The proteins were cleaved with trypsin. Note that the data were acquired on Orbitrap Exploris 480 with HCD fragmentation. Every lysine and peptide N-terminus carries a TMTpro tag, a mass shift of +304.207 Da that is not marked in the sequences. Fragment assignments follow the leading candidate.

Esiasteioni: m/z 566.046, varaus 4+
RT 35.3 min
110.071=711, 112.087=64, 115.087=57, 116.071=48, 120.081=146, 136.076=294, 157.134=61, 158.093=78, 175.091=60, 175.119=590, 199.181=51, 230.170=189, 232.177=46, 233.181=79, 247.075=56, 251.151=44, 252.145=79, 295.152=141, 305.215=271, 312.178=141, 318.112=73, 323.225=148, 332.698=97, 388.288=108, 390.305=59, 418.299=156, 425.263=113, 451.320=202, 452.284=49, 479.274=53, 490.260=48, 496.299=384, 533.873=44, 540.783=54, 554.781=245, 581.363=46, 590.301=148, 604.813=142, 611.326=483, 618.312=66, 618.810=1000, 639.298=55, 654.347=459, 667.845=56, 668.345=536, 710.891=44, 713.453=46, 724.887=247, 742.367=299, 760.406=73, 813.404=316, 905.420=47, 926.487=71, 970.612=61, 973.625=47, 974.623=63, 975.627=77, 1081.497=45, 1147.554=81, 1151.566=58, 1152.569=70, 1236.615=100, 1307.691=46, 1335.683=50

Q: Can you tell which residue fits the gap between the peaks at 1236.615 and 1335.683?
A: Observed difference: 99.068. Matching residue: valine (V). Residue mass: 99.068.

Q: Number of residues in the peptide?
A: 18 residues long.

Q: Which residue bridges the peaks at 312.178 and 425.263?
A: The distance between the peaks is 113.085, which fits the residue mass of leucine or isoleucine (L/I), 113.084.

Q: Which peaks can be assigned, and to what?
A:
110.071  imm(H)
112.087  imm(R-NH3)
158.093  y1-NH3
175.119  y1
247.075  internal MD
251.151  internal LH
295.152  y2-NH3
305.215  cleaved tag
312.178  y2
318.112  internal AMD
425.263  y3
479.274  b2
490.260  b6^2
496.299  y4
554.781  b7^2
590.301  b8^2
611.326  y5
618.810  b9^2
668.345  b10^2
724.887  b11^2
742.367  y6
760.406  b12^2
813.404  y7
926.487  y8
1236.615  b9
1307.691  a10
1335.683  b10

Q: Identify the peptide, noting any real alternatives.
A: SSSREQEAGVLAMDALHR
Est. probability: 0.99

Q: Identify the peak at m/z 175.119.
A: m/z 175.119 is labelled y1, which refers to the last residue (R), charge 1+.

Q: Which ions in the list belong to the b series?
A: b2, b6, b7, b8, b9, b10, b11 and b12.

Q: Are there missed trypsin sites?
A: 1, on the C-terminal side of R4.

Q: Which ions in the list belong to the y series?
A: y1, y2, y3, y4, y5, y6, y7 and y8.